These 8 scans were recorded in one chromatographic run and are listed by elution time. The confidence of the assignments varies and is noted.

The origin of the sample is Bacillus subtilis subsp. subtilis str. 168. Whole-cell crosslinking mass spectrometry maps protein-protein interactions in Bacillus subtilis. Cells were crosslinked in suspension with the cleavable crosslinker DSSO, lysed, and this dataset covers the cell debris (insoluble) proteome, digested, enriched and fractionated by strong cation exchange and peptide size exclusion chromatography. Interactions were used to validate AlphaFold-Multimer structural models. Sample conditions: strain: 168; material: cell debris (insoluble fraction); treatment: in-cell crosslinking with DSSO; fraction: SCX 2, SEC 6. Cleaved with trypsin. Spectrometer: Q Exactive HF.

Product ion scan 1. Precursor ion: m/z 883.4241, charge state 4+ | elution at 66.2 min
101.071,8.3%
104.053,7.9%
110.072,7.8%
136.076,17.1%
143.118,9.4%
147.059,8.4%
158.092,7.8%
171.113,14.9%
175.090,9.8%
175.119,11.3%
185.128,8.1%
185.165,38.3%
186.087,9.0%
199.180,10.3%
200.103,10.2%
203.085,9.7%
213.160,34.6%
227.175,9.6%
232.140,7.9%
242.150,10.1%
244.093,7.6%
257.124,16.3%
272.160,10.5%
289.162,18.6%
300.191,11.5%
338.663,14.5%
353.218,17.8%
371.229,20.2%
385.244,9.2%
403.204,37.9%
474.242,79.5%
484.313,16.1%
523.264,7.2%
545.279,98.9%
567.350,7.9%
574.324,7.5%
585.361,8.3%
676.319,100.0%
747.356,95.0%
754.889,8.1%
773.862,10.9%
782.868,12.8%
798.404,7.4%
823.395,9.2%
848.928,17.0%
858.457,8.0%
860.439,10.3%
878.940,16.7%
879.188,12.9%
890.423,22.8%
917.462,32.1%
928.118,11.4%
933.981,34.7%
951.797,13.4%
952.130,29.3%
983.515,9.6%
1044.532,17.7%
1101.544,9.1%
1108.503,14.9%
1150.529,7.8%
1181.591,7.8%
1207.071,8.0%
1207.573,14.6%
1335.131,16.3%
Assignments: no ion series assigned
Suggested sequence: unassigned

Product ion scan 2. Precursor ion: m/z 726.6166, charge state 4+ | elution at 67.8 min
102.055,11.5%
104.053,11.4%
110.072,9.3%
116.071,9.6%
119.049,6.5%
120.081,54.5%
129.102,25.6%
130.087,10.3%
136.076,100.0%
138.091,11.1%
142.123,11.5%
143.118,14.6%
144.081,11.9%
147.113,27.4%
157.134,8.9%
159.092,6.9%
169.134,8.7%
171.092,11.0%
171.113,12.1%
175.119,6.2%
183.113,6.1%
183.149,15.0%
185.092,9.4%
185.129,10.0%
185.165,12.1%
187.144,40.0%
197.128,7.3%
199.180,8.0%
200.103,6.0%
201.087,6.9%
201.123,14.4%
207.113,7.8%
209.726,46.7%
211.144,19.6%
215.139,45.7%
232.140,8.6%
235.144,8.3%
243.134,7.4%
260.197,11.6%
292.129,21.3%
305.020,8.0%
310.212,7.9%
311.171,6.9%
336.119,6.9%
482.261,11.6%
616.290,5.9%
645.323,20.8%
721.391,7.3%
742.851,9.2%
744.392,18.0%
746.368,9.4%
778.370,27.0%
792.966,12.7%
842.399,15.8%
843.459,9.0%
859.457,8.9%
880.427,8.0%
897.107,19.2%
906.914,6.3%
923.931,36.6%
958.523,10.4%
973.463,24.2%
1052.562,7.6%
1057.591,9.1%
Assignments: 147.113 = y1 +K; 260.197 = y2 +I; 742.851 = y12++; 778.370 = y13++ +A; 842.399 = y14++ +Q; 923.931 = y15++ +Y; 616.290 = y15+++; 973.463 = y16++ +V; 897.107 = y23+++; 215.139 = b2 +IT; 859.457 = b8; 958.523 = b9 +V; 1057.591 = b10 +V; 129.102 = y1-H2O; 130.087 = y1-NH3; 746.368 = y13-CH4SO++; 197.128 = b2-H2O; 187.144 = a2; 183.149 = PL-CO internal; 200.103 = QA internal; 201.087 = AE internal; 211.144 = PL internal; 243.134 = EI internal; 292.129 = YQ internal; 310.212 = PLV internal; 336.119 = GDY internal; 482.261 = PLVGD internal; 645.323 = PLVGDY internal; 102.055 = immonium E; 104.053 = immonium M; 136.076 = immonium Y
Suggested sequence: ITPLVGDYVVYQAENDKEGYLM[Oxidation]EIK
Confidence: probable, 90%
Calculated monoisotopic mass: 2902.4310 Da; Precursor mass error: +2.2 ppm; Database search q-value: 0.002

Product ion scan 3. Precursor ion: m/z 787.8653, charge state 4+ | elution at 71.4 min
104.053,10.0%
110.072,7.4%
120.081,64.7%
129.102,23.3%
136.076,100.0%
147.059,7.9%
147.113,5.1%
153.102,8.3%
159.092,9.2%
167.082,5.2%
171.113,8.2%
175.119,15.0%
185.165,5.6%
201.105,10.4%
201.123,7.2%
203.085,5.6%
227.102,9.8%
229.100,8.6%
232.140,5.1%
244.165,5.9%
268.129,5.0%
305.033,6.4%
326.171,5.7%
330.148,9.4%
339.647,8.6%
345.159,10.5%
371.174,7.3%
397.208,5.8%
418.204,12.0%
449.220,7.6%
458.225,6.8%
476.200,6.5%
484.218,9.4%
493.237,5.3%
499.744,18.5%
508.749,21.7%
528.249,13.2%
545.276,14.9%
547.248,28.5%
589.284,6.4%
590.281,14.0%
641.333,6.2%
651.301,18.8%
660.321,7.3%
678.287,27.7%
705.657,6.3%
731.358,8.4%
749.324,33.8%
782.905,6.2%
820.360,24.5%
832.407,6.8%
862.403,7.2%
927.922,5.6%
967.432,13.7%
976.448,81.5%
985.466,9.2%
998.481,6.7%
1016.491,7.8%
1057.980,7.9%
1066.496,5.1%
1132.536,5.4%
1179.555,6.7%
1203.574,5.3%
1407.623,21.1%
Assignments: 175.119 = y1 +R; 418.204 = y3 +NE; 547.248 = y4 +E; 678.287 = y5 +M; 339.647 = y5++; 749.324 = y6 +A; 820.360 = y7 +A; 967.432 = y8 +F; 484.218 = y8++; 1066.496 = y9 +V; 1407.623 = y12 +PED; 862.403 = y15++ +TSK; 927.922 = y16++ +M; 976.448 = y17++ +P; 651.301 = y17+++; 1057.980 = y18++ +Y; 705.657 = y18+++; 171.113 = b2 +IG; 345.159 = b3 +C[+71.0371]; 476.200 = b4 +M; 589.284 = b5 +I; 660.321 = b6 +A; 731.358 = b7 +A; 832.407 = b8 +T; 153.102 = b2-H2O; 1016.491 = b10-H2O; 1179.555 = b11-H2O; 201.105 = PM-CO internal; 203.085 = AM internal; 227.102 = PE internal; 229.100 = PM internal; 330.148 = PMT internal; 545.276 = PMTSK internal; 104.053 = immonium M; 120.081 = immonium F; 136.076 = immonium Y
Suggested sequence: IGC[+71.0371]MIAATTTYPMTSKPEDVFAAMENER
Confidence: probable, 90%

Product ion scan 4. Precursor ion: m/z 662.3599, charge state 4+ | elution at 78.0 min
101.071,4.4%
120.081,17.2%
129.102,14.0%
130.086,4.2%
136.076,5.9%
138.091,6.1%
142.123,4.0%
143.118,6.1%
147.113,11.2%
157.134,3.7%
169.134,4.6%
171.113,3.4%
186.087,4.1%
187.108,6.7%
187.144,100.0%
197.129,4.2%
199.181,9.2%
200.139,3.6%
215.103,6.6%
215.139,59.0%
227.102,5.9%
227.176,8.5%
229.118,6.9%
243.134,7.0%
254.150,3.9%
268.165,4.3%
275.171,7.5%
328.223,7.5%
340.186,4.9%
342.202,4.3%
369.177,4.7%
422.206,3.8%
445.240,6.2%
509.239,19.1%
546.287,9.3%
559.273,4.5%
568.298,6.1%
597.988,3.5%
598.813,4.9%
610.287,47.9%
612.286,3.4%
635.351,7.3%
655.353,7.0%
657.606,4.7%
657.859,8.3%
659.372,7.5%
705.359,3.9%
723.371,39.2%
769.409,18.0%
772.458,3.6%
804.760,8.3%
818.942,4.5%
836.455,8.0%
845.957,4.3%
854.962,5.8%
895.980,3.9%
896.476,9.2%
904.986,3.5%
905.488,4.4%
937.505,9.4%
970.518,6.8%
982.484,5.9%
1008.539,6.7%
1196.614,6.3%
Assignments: 147.113 = y1 +K; 275.171 = y2 +Q; 138.091 = y2++; 723.371 = y6; 1008.539 = y9 +TLA; 129.102 = y1-H2O; 130.086 = y1-NH3; 659.372 = y6-CH4SO; 705.359 = y6-H2O; 445.240 = y8-H2O++; 546.287 = y10-H2O++; 836.455 = y17-H2O++; 657.859 = precursor-H2O++++; 186.087 = GAG internal; 268.165 = GPI internal; 101.071 = immonium Q; 120.081 = immonium F
Suggested sequence: NTAPFIAIEGPIGAGKTTLATM[Oxidation]LSQK
Confidence: possible, 60%
Other possibilities: none of these (possible, 40%)

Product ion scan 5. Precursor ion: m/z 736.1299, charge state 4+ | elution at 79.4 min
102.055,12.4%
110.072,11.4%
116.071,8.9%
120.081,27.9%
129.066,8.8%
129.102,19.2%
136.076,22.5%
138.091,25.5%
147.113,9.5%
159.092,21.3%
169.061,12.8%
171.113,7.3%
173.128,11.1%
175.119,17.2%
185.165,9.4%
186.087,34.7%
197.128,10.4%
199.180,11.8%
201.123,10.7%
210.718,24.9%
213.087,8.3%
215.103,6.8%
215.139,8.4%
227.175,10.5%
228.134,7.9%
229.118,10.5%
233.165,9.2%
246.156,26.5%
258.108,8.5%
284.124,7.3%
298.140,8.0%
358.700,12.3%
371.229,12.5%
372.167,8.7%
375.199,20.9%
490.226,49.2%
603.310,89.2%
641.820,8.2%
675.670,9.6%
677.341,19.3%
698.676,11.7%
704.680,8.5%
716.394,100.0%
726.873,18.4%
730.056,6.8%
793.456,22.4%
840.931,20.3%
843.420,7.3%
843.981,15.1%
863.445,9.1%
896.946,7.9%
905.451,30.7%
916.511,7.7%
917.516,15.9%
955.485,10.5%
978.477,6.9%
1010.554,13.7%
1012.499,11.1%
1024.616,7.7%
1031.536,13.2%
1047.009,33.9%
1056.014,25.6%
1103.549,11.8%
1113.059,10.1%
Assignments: 147.113 = y1 +K; 138.091 = y2++ +Q; 905.451 = y17++; 171.113 = b2 +LG; 1031.536 = b10; 955.485 = b19++; 1012.499 = b20++ +N; 1056.014 = b21++ +S; 129.102 = y1-H2O; 896.946 = y17-NH3++; 1047.009 = b21-H2O++; 1103.549 = b22-H2O++; 102.055 = immonium E; 120.081 = immonium F
Suggested sequence: LGALNSEFKATMAGAGKFDNSLDTLNQK
Confidence: possible, 45%
Other possibilities: none of these (possible, 55%)

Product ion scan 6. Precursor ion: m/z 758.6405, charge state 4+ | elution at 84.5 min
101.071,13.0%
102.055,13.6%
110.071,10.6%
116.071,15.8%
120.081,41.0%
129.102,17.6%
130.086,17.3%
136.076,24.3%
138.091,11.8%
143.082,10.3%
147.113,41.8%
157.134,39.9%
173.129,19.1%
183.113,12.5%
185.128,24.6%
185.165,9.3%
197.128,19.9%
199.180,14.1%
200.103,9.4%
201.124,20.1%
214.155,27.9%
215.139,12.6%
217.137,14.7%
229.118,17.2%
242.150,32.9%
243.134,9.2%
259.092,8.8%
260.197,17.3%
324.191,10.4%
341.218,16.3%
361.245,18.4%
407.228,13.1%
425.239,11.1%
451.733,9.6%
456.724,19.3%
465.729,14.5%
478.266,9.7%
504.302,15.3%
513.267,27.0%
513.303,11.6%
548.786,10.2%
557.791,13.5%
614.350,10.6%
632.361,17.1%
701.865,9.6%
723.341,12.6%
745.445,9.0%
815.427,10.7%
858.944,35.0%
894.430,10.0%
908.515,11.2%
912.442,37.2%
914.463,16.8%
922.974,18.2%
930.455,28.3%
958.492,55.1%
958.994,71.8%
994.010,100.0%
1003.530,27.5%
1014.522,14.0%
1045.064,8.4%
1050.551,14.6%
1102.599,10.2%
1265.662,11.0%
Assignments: no ion series assigned
Suggested sequence: none found

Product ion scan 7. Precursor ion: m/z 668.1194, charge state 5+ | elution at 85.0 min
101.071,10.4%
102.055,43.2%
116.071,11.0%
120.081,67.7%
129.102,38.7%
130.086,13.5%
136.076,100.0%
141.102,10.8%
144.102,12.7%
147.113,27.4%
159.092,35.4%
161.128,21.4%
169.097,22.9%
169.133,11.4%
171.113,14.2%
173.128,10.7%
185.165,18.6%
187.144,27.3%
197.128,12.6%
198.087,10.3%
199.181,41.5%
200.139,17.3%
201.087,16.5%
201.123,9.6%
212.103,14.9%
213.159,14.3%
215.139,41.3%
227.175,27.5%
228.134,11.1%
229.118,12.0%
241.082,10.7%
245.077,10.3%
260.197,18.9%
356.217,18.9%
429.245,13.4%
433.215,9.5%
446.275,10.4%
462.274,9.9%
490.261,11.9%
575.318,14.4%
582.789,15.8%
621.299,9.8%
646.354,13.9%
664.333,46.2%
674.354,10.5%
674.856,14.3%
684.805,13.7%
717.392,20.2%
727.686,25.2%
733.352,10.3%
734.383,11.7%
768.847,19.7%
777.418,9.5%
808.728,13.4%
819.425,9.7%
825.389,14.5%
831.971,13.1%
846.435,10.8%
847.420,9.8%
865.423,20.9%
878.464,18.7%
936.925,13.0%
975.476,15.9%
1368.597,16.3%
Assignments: 147.113 = y1 +K; 260.197 = y2 +I; 462.274 = y4 +MA; 664.333 = y6 +SD; 777.418 = y7 +I; 878.464 = y8 +T; 200.139 = b2 +AK; 1368.597 = b12; 684.805 = b12++; 129.102 = y1-H2O; 130.086 = y1-NH3; 102.055 = immonium E; 136.076 = immonium Y
Suggested sequence: AKYEDGDTDLM[Oxidation]IP[Oxidation]AIVSDEEYATISDMAIK
Confidence: likely, 70%
Other possibilities: none of these (unlikely, 30%)

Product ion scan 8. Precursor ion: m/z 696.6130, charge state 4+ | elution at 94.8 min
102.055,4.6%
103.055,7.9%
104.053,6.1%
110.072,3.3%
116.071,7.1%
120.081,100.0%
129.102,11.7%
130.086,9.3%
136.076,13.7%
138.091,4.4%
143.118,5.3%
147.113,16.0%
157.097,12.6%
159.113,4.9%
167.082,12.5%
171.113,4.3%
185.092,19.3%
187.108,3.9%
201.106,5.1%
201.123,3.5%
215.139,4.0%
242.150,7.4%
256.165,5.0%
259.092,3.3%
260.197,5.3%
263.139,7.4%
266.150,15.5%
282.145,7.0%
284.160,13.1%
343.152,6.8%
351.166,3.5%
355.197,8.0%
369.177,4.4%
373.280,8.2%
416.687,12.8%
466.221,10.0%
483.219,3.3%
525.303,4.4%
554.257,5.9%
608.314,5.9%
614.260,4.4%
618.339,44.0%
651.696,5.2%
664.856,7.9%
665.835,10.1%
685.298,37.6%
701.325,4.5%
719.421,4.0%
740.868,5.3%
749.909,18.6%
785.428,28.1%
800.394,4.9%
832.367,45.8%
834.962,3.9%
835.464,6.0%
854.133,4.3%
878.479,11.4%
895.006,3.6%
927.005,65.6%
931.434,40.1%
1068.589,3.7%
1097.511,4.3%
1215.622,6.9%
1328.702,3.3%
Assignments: 147.113 = y1 +K; 260.197 = y2 +L; 373.280 = y3 +L; 1068.589 = y10; 1215.622 = y11 +M[Oxidation]; 608.314 = y11++; 1328.702 = y12 +I; 664.856 = y12++; 749.909 = y14++ +GL; 785.428 = y15++ +A; 834.962 = y16++ +V; 878.479 = y17++ +S; 927.005 = y18++ +P; 618.339 = y18+++; 614.260 = b6; 685.298 = b7 +A; 832.367 = b8 +F; 931.434 = b9 +V; 129.102 = y1-H2O; 130.086 = y1-NH3; 895.006 = y18-CH4SO++; 1097.511 = b11-H2O; 201.106 = a2; 143.118 = VA-CO internal; 157.097 = PS-CO internal; 159.113 = SV-CO internal; 167.082 = PS-H2O internal; 171.113 = VA internal; 185.092 = PS internal; 187.108 = SV internal; 242.150 = AGL internal; 266.150 = VPS-H2O internal; 282.145 = PPS internal; 284.160 = VPS internal; 355.197 = PSVA internal; 369.177 = PPSS internal; 483.219 = PPSSN internal; 525.303 = PSVAGL internal; 554.257 = PPSSNA internal; 104.053 = immonium M; 110.072 = immonium H; 120.081 = immonium F; 835.464 = y16++ 13C
Suggested sequence: MPPSSNAFVPSVAGLIM[Oxidation]GGHVVMDLLK
Confidence: probable, 90%
Other possibilities: MPPSSNAFVPSVAGLIMGGHVVM[Oxidation]DLLK (unlikely, 5%)
Calculated monoisotopic mass: 2782.4220 Da; Precursor mass error: +0.3 ppm; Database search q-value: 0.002